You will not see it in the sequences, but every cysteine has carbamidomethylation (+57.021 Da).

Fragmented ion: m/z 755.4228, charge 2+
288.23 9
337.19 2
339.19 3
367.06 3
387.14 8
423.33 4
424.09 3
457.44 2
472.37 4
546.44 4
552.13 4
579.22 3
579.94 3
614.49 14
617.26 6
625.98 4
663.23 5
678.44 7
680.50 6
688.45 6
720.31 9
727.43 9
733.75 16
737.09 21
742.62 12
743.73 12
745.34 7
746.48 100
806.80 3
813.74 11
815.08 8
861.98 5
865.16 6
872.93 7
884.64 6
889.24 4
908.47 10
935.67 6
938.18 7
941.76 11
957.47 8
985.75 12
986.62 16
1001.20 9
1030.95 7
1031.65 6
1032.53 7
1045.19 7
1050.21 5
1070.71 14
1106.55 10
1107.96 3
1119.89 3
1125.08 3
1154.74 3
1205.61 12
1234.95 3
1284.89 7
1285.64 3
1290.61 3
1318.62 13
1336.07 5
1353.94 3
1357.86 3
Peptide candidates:
1. QPTLEQAQQVVIR (confidence 99%)
Mods: none | Calculated monoisotopic mass: 1508.8311 Da | Precursor error: -0.0 ppm | Cleavages seen: 7 of 12 | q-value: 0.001 | Source protein: Kinesin-like protein KIF24 (KIF24, Q5T7B8) | Residues: 1284-1296 | Species: Homo sapiens | Measured neutral mass: 1508.831 Da | Order not fixed by the main ion series: Q1-P2, T3-L4, Q9-V11, I12-R13
Assigned peaks:
ion	m/z
y2+	288.23
b4-NH3+	423.33
y5+	614.49
b6-NH3+	680.50
y6+	742.62
precursor-H2O++	746.48
y7+	813.74
y8+	941.76
y9+	1070.71
b10-NH3+	1106.55
b11-NH3+	1205.61
y11+	1284.89

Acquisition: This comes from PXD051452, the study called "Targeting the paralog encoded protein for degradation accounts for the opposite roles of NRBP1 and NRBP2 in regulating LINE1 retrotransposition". organism=Homo sapiens. Sample conditions: strain: MCF-7; material: cells; extract: immunoprecipitate, in-gel trypsin digest. Protein digestion was performed with trypsin. The fragment scans are low resolution (about ±0.5 m/z).